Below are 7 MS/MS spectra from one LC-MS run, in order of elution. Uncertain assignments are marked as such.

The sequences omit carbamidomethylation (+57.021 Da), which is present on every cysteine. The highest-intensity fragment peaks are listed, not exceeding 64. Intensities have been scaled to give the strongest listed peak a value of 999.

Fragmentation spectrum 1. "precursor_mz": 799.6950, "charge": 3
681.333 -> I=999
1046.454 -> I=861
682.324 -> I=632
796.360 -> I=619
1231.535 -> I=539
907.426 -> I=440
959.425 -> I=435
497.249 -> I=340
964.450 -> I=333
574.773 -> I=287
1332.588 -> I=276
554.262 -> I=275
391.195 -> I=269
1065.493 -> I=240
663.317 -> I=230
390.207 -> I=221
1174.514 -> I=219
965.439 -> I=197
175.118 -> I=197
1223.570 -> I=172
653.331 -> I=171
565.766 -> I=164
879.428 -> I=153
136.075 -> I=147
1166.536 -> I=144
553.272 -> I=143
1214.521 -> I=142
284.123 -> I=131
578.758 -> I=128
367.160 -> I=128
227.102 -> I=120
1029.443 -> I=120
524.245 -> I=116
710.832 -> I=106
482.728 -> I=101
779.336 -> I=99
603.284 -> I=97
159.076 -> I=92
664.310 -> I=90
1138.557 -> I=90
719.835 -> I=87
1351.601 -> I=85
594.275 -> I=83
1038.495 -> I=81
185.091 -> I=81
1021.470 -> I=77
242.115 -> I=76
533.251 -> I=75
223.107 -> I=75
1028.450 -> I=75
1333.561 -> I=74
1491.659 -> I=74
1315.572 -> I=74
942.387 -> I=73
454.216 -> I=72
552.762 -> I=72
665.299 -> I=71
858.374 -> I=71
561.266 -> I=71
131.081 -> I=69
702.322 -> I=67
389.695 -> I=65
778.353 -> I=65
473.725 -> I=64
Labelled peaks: {"int(GT-CO)": 131.08, "imm(Y)": 136.08, "int(GT)": 159.08, "y_1": 175.12, "int(PS)": 185.09, "int(EP)": 227.10, "int(GEP)": 284.12, "b_8++": 389.70, "y_3": 391.20, "b_9++": 454.22, "b_10-H2O++": 473.73, "b_10++": 482.73, "b_5": 497.25, "b_11-H2O++": 524.25, "b_11++": 533.25, "y_4": 554.26, "b_12-H2O++": 574.77, "y_9-H2O++": 578.76, "b_13-H2O++": 603.28, "b_7-H2O": 663.32, "b_7-NH3": 664.31, "y_5-NH3": 665.30, "b_7": 681.33, "y_5": 682.32, "b_15-H2O++": 710.83, "b_15++": 719.84, "y_6-H2O": 778.35, "y_6-NH3": 779.34, "y_6": 796.36, "b_17++": 858.37, "a_9": 879.43, "b_9": 907.43, "y_7-NH3": 942.39, "y_7": 959.43, "b_10": 964.45, "y_8-H2O": 1028.45, "y_8-NH3": 1029.44, "y_8": 1046.45, "b_11": 1065.49, "a_12": 1138.56, "b_12": 1166.54, "y_9": 1174.51, "y_10-NH3": 1214.52, "b_13": 1223.57, "y_10": 1231.54, "y_11-NH3": 1315.57, "y_11": 1332.59, "b_14": 1351.60}
Matches:
* RPGGEPSPEGTTGQSYNQYSQ[Deamidated]R	0.55
* RPGGEPSPEGTTGQSYNQ[Deamidated]YSQR	0.40

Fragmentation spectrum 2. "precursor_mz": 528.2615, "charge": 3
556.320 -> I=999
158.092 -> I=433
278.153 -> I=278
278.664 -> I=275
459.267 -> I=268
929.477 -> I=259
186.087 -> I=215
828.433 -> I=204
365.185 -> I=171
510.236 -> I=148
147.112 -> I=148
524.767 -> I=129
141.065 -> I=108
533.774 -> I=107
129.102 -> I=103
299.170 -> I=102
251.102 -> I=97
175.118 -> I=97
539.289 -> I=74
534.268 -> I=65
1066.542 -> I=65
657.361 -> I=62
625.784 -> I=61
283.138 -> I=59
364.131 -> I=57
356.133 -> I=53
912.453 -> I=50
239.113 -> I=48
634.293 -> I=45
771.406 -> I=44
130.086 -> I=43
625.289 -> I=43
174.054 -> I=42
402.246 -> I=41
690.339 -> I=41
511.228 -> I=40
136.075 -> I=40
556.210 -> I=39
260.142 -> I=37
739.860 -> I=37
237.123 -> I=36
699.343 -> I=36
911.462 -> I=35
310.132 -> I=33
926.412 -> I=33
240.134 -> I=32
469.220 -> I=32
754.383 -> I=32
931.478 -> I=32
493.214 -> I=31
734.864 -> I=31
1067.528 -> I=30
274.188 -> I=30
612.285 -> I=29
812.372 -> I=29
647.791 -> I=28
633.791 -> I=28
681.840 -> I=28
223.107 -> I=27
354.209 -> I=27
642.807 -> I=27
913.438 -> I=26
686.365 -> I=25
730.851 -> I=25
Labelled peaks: {"a_2": 158.09, "y_1": 175.12, "b_2": 186.09, "int(HT)": 239.11, "y_2": 274.19, "y_5++": 278.66, "int(PGQ)": 283.14, "b_3": 299.17, "int(W[Dioxidation]H)": 356.13, "y_3": 402.25, "y_4": 459.27, "int(LW[Dioxidation]H)": 469.22, "y_10-H2O++": 524.77, "y_10++": 533.77, "y_5-NH3": 539.29, "y_5": 556.32, "y_11-NH3++": 634.29, "y_11++": 642.81, "y_6": 657.36, "y_12-H2O++": 690.34, "y_12++": 699.34, "y_13++": 734.86, "y_7-NH3": 754.38, "y_7": 771.41, "b_7": 812.37, "y_8": 828.43, "y_9-H2O": 911.46, "y_9-NH3": 912.45, "b_8": 926.41, "y_9": 929.48, "y_10": 1066.54}
Matches:
* NALW[Dioxidation]HTGNTPGQVR	0.90

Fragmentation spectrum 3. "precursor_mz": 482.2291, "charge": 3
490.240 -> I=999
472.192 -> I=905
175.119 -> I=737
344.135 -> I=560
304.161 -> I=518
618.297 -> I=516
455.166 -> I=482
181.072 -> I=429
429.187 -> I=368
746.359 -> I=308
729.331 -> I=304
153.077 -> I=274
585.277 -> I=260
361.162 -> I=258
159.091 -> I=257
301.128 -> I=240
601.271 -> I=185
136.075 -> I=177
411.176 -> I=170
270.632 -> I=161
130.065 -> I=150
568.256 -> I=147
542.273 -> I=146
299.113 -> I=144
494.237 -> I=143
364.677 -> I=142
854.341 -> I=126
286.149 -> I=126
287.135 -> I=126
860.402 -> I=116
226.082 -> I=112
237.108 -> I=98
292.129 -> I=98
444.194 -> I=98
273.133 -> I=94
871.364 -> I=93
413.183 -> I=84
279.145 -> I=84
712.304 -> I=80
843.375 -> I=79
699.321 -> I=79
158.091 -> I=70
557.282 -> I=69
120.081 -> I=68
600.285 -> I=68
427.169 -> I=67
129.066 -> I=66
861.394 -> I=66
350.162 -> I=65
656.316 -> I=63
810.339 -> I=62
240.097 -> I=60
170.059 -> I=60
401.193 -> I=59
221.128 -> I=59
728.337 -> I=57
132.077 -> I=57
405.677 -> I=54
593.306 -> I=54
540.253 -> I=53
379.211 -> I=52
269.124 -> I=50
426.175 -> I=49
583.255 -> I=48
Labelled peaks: {"imm(Y)": 136.08, "a_1": 153.08, "y_1-NH3": 158.09, "imm(W)": 159.09, "y_1": 175.12, "b_1": 181.07, "y_3-NH3++": 237.11, "y_2-H2O": 286.15, "y_2-NH3": 287.14, "int(YQ)": 292.13, "y_2": 304.16, "b_2": 344.14, "b_5++": 350.16, "y_5-H2O++": 364.68, "b_6-NH3++": 405.68, "a_3": 444.19, "b_3-NH3": 455.17, "b_3": 472.19, "y_3": 490.24, "y_8-H2O++": 542.27, "a_4": 557.28, "b_4-NH3": 568.26, "b_4": 585.28, "y_4-H2O": 600.29, "y_4-NH3": 601.27, "y_4": 618.30, "b_5": 699.32, "y_5-NH3": 729.33, "y_5": 746.36, "y_6-NH3": 843.38, "y_6": 860.40}
Matches:
* [Carbamyl]-HYQINQQWER	0.90

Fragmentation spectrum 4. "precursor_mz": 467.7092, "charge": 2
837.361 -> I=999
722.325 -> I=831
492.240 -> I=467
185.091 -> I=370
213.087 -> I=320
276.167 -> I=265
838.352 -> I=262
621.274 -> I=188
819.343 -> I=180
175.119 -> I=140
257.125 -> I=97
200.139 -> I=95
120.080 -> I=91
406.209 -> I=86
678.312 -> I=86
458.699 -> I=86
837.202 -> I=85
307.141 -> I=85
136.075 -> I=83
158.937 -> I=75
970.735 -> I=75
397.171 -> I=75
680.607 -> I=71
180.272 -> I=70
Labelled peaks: {"y_1": 175.12, "a_2": 185.09, "b_2": 213.09, "y_2": 276.17, "prec-H2O++": 458.70, "y_4": 492.24, "y_5": 621.27, "y_6": 722.33, "y_7-H2O": 819.34, "y_7": 837.36}
Matches:
* PDTESETR	0.99

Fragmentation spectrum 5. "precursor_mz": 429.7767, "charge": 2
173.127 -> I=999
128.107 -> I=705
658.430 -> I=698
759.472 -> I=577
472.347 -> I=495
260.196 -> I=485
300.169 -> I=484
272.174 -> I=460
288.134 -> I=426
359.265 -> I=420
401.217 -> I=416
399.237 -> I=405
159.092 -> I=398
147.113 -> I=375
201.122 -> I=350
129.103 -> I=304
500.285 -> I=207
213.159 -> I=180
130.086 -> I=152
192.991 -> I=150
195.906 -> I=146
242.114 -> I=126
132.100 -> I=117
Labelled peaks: {"y_1-H2O": 129.10, "y_1-NH3": 130.09, "y_1": 147.11, "imm(W)": 159.09, "a_2": 173.13, "b_2": 201.12, "int(IV)": 213.16, "y_2": 260.20, "int(WI-CO)": 272.17, "int(TW)": 288.13, "int(WI)": 300.17, "y_3": 359.27, "int(WIV)": 399.24, "int(TWI)": 401.22, "y_4": 472.35, "b_4": 500.29, "y_5": 658.43, "y_6": 759.47}
Matches:
* VTWIVLK	0.99

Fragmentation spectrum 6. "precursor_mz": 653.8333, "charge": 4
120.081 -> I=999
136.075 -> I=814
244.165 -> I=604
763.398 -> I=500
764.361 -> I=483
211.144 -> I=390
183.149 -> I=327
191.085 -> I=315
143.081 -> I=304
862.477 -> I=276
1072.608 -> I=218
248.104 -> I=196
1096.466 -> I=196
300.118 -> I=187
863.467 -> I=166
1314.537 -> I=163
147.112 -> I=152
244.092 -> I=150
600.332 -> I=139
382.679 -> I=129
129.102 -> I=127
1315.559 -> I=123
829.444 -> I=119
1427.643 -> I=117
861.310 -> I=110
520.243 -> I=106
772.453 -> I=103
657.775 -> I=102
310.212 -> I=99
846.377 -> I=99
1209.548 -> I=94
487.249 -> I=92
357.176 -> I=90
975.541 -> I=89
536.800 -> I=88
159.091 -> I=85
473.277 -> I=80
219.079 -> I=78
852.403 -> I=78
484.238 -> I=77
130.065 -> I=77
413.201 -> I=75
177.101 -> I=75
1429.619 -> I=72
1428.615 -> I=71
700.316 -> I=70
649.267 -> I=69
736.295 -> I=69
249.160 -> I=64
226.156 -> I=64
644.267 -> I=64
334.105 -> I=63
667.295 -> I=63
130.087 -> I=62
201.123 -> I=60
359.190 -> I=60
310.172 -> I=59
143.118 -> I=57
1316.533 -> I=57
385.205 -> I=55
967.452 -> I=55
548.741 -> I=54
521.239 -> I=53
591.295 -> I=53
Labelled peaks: {"imm(F)": 120.08, "y_1-H2O": 129.10, "y_1-NH3": 130.09, "imm(Y)": 136.08, "y_1": 147.11, "int(PL-CO)": 183.15, "a_2": 191.09, "int(PL)": 211.14, "b_2": 219.08, "y_2-H2O": 226.16, "int(EN)": 244.09, "y_2": 244.17, "int(PLV)": 310.21, "b_3": 334.11, "int(LNE)": 357.18, "y_3": 359.19, "int(PLVY)": 473.28, "y_4": 487.25, "y_9++": 536.80, "y_5": 600.33, "b_11-NH3++": 649.27, "b_11++": 657.78, "y_6": 763.40, "b_7": 861.31, "y_7": 862.48, "y_8": 975.54, "y_9": 1072.61, "b_11": 1314.54, "b_12": 1427.64}
Matches:
* SMDENFHPLNELIPLVYIQDPK	0.99

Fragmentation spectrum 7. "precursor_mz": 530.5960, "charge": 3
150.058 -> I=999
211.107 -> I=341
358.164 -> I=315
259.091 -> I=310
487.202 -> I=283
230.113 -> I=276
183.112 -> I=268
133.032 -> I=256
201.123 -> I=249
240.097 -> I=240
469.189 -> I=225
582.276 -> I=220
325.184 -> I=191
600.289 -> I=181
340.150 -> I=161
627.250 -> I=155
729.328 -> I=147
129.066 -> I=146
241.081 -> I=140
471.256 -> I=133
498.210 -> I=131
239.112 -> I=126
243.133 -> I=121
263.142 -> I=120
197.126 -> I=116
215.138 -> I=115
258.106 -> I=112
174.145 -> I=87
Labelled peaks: {"y_1": 150.06, "int(LT-H2O)": 197.13, "a_2": 201.12, "b_2-H2O": 211.11, "int(LT)": 215.14, "int(TQ)": 230.11, "int(EQ-H2O)": 240.10, "int(EE-H2O)": 241.08, "int(EL)": 243.13, "int(EQ)": 258.11, "int(EE)": 259.09, "y_2": 263.14, "b_3-H2O": 340.15, "b_3": 358.16, "b_4-H2O": 469.19, "int(QLTQ)": 471.26, "b_4": 487.20, "b_5-H2O": 582.28, "b_5": 600.29, "b_6": 729.33}
Matches:
* EVEELEQLTQQLM	0.99

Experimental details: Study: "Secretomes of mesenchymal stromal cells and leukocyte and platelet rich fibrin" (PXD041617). Taxonomy: Homo sapiens. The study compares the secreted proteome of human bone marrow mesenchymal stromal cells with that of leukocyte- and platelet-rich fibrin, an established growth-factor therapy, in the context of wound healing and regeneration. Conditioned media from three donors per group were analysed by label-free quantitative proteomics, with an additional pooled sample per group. Recorded for this sample: material: L-PRF conditioned medium; extract: conditioned medium, 3 kDa ultrafiltration. Protein cleavage by trypsin. The peptide ions were fragmented by HCD; the mass spectrometer was LTQ Orbitrap Elite.